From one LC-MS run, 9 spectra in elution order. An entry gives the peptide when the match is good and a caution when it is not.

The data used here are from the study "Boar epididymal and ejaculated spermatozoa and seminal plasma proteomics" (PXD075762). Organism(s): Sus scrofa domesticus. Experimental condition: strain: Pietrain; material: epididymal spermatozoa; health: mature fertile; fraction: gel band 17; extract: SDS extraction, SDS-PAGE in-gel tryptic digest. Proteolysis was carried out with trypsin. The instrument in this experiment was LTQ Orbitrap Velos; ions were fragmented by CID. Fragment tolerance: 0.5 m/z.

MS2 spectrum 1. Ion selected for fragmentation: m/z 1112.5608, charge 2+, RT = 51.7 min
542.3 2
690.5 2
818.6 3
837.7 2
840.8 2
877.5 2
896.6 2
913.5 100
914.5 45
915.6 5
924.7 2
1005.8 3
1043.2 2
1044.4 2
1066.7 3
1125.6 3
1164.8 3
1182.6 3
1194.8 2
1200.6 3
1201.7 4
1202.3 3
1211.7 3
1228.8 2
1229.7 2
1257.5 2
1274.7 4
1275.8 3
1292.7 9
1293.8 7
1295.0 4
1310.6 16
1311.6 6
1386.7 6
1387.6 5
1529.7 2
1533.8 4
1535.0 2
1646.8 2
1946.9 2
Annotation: 913.5 = y8; 1200.6 = y11; 1386.7 = y13; 1533.8 = y14; 690.5 = b6; 1211.7 = b11; 1310.6 = b12; 542.3 = y5-H2O; 896.6 = y8-NH3; 1182.6 = y11-H2O; 877.5 = b8-NH3; 1292.7 = b12-H2O; 914.5 = y8 13C; 1311.6 = b12 13C; 1387.6 = y13 13C; 1535.0 = y14 13C
Putative peptide: YLQATLM(+15.99)GETSVPQQTNLGR isolated at M+1, probability 90%
Theoretical neutral mass: 2222.1001 Da | Share of listed intensity explained: 75%

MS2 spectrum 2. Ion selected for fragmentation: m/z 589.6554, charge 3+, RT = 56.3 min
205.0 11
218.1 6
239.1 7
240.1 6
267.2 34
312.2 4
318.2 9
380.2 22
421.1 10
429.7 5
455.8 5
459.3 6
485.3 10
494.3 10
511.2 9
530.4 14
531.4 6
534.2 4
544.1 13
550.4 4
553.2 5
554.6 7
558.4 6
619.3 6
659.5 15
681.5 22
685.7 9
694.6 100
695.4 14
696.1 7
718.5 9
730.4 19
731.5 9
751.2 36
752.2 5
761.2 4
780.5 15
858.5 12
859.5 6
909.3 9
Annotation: 218.1 = y2; 530.4 = y5; 659.5 = y6; 730.4 = y7; 858.5 = y8; 429.7 = y8++; 494.3 = y9++; 544.1 = y10++; 694.6 = y13++; 751.2 = y14++; 267.2 = b2; 380.2 = b3; 534.2 = b5; 681.5 = b6; 780.5 = b7; 619.3 = b11++; 485.3 = y9-H2O++; 531.4 = y5 13C; 731.5 = y7 13C; 859.5 = y8 13C
Putative peptide: (+27.99)-THLPGFVEQAEALKAK, probability 85%
Theoretical neutral mass: 1765.9363 Da | Share of listed intensity explained: 71% | Protein match: Peroxiredoxin-5 (PRDX5, A0A8D0VPF4)

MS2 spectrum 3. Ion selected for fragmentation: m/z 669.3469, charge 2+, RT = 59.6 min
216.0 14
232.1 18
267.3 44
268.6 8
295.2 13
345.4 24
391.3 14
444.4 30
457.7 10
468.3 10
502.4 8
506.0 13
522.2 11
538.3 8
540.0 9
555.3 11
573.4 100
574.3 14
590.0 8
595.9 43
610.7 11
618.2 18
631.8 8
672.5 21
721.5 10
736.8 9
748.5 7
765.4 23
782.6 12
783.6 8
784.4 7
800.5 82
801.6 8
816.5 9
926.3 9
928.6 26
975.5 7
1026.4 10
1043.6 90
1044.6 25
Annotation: 232.1 = y2; 345.4 = y3; 444.4 = y4; 573.4 = y5; 672.5 = y6; 800.5 = y7; 928.6 = y8; 1043.6 = y9; 595.9 = y10++; 295.2 = b2; 538.3 = b4; 765.4 = b6; 555.3 = y5-H2O; 748.5 = b6-NH3; 975.5 = b8-H2O; 267.3 = a2; 574.3 = y5 13C; 801.6 = y7 13C; 1044.6 = y9 13C
Putative peptide: FFN(+0.98)QQVEVLGR, probability 90% / FFNQ(+0.98)QVEVLGR, probability 5%
Theoretical neutral mass: 1336.6776 Da | Share of listed intensity explained: 73% | Protein match: Zona pellucida-binding protein 1 (ZPBP, Q29108)

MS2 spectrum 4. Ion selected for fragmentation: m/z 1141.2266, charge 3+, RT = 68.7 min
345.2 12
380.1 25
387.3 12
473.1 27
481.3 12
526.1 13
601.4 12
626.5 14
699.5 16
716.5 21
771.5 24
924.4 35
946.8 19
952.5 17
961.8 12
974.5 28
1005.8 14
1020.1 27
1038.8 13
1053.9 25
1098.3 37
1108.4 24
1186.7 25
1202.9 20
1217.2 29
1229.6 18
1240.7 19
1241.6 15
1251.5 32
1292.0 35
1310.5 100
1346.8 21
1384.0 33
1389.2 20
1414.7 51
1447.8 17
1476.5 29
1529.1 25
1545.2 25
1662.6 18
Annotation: 716.5 = y6; 473.1 = y8++; 1186.7 = y10; 974.5 = y17++; 1038.8 = y18++; 1310.5 = y23++; 1384.0 = y24++; 1447.8 = y25++; 1476.5 = y26++; 1346.8 = b12; 699.5 = y6-NH3
Putative peptide: LDNQGKFNAWTAQSNSASEWLQ(+0.98)IDLGSQRR, probability 35% / LDNQGKFNAWTAQSN(+0.98)SASEWLQIDLGSQRR, probability 20% / LDNQGKFNAWTAQSNSASEWLQIDLGSQ(+0.98)RR, probability 10% / LDNQGKFN(+0.98)AWTAQSNSASEWLQIDLGSQRR, probability 5%

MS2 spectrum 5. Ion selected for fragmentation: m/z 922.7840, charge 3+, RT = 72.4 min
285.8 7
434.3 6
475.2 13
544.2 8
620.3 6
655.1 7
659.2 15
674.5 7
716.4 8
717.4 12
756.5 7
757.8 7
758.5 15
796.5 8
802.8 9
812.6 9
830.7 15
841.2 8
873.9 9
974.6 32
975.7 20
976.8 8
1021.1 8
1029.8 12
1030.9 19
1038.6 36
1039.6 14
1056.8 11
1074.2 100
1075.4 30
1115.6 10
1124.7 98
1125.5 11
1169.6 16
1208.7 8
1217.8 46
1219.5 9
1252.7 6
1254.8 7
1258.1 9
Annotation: 717.4 = y6; 830.7 = y14++; 974.6 = y17++; 1038.6 = y18++; 1074.2 = y19++; 716.4 = y19+++; 1124.7 = y20++; 1217.8 = y21++; 620.3 = b5; 1169.6 = y10-NH3; 1029.8 = y18-H2O++; 1115.6 = y20-H2O++; 1208.7 = y21-H2O++; 873.9 = y15++ or y23+++
Putative peptide: FNAWTAQSNSASEWLQIDLGSQ(+0.98)RR, probability 45% / FNAWTAQSNSASEWLQ(+0.98)IDLGSQRR, probability 35%

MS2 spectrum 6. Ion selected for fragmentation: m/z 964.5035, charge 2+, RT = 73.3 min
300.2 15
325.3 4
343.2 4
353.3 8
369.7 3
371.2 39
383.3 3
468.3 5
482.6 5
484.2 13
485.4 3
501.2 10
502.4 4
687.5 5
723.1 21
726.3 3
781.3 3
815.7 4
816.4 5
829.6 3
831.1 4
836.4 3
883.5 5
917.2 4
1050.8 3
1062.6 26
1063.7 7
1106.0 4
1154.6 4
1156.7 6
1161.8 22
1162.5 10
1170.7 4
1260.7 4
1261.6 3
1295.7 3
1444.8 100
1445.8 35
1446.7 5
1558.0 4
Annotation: 501.2 = y4; 687.5 = y6; 816.4 = y7; 1062.6 = y9; 1161.8 = y10; 1260.7 = y11; 1444.8 = y13; 723.1 = y13++; 1558.0 = y14; 300.2 = b3; 371.2 = b4; 484.2 = b5; 353.3 = b4-H2O; 343.2 = a4; 485.4 = b5 13C; 502.4 = y4 13C; 1063.7 = y9 13C; 1261.6 = y11 13C; 1445.8 = y13 13C
Putative peptide: (+27.99)-VGDAIPSVVVFEGEPEKK, probability 90%
Theoretical neutral mass: 1926.9939 Da | Share of listed intensity explained: 79%

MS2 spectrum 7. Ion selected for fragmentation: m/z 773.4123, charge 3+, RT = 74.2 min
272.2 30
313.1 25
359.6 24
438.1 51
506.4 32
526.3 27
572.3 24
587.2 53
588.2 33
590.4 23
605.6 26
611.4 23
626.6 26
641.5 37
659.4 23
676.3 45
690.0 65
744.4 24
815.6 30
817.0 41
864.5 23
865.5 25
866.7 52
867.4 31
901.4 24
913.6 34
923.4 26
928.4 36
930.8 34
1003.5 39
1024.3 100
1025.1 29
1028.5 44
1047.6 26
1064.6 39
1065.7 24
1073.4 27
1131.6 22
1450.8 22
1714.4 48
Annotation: 864.5 = y7; 1064.6 = y9; 817.0 = y14++; 866.7 = y15++; 923.4 = y16++; 1024.3 = y18++; 1073.4 = y19++; 272.2 = b3; 587.2 = b6; 913.6 = b9; 1047.6 = y9-NH3; 744.4 = y13-H2O++ or y13-NH3++; 1065.7 = y9 13C
Putative peptide: N(+0.98)GVSDIVKVNLNAEEEALFKK, probability 85%
Theoretical neutral mass: 2317.2165 Da | Share of listed intensity explained: 36% | Protein match: L-lactate dehydrogenase C chain (LDHC, Q9TSX5)

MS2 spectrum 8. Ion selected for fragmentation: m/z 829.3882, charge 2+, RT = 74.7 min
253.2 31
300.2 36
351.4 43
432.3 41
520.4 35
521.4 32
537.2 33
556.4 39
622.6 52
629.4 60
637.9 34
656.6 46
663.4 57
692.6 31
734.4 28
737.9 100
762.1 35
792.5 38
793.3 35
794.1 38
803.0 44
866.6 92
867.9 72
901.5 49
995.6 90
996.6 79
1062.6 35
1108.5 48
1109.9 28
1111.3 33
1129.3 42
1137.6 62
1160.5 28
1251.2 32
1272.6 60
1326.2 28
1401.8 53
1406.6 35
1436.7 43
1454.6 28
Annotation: 351.4 = y3; 622.6 = y6; 866.6 = y8; 995.6 = y9; 1108.5 = y10; 794.1 = y13++; 663.4 = b5; 792.5 = b6; 1137.6 = b9; 734.4 = y7-NH3
Putative peptide: AWQ(+0.98)YLEDETLGFGK, probability 80%

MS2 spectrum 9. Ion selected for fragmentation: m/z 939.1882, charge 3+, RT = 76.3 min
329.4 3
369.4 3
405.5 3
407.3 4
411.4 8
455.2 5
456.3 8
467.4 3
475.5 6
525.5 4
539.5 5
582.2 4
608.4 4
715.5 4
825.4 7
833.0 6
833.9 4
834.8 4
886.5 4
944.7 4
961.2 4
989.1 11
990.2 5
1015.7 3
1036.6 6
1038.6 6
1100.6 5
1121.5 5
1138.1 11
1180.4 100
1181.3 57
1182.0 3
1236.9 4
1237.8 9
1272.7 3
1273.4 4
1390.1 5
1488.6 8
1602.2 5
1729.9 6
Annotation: 407.3 = y3; 467.4 = y8++; 989.1 = y17++; 1038.6 = y18++; 1180.4 = y21++; 1236.9 = y22++; 456.3 = b5
Putative peptide: VGDAIPSVVVFEGEPEKKVNLAELFK isolated at M+1, probability 90%
Theoretical neutral mass: 2813.5215 Da | Share of listed intensity explained: 38%